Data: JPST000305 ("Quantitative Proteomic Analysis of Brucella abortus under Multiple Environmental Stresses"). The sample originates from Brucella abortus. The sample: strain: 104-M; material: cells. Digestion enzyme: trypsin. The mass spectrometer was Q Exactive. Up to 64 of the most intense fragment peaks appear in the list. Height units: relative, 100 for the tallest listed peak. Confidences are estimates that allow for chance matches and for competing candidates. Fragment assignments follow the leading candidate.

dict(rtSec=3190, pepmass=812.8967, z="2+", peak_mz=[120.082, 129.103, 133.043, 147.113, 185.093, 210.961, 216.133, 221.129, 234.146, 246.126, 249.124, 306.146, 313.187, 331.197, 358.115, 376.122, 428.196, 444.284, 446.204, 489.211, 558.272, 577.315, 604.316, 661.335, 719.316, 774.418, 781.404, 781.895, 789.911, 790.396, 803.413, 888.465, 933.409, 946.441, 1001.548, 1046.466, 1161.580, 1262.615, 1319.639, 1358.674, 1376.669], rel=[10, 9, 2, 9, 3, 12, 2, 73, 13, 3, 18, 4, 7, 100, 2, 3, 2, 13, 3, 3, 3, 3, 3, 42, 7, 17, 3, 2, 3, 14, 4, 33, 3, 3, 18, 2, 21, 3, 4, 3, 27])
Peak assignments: 147.113 = y1, 234.146 = y2, 331.197 = y3, 444.284 = y4, 604.316 = y5, 661.335 = y6, 774.418 = y7, 888.465 = y8, 1001.548 = y9, 1161.580 = y10, 1262.615 = y11, 1319.639 = y12, 1376.669 = y13, 249.124 = b2, 306.146 = b3, 129.103 = y1-H2O, 216.133 = y2-H2O, 313.187 = y3-H2O, 1358.674 = y13-H2O, 446.204 = b5-H2O, 719.316 = b7-H2O, 946.441 = b9-H2O, 221.129 = a2, 185.093 = internal PS, 428.196 = internal GC[+57.0215]IP, 489.211 = internal TC[+57.0215]LN, 120.082 = imm. F, 133.043 = imm. C(cam)
Rank 1: TFGGTC[+57.0215]LNIGC[+57.0215]IPSK
Estimated probability: 0.99
Not ruled out: none close
Mods: carbamidomethylation on C6 and carbamidomethylation on C11; Formula: C69H113N19O22S2; Calculated mass: 1623.7749 Da; Precursor mass error: +2.4 ppm; Explained intensity: 89%; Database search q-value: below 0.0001; From protein: Dihydrolipoyl dehydrogenase (lpdA-2, Q57AY0); Protein positions: 36-50; Precursor neutral mass: 1623.779 Da; Stretches of unproven order: T1-F2